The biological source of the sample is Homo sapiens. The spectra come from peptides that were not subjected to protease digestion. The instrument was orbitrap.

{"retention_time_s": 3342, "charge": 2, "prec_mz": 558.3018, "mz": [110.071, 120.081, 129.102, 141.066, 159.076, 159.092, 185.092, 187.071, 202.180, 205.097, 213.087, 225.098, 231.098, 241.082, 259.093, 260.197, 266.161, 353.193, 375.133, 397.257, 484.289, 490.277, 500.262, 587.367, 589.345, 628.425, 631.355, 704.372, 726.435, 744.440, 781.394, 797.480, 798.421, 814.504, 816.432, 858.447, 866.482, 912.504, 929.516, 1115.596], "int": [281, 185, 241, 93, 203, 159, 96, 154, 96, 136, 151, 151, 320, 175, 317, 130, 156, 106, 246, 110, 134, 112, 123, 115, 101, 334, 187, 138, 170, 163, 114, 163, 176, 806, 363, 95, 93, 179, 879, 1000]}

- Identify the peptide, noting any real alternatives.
  GEDARIRLW
Probability correct: 0.99

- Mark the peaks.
  159.076 = a2, 159.092 = W immonium, 187.071 = b2, 205.097 = y1, 587.367 = y4, 726.435 = y5-NH3, 781.394 = b7-NH3, 797.480 = y6-NH3, 798.421 = b7, 814.504 = y6, 912.504 = y7-NH3, 1115.596 = precursor

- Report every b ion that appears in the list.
  b2 and b7.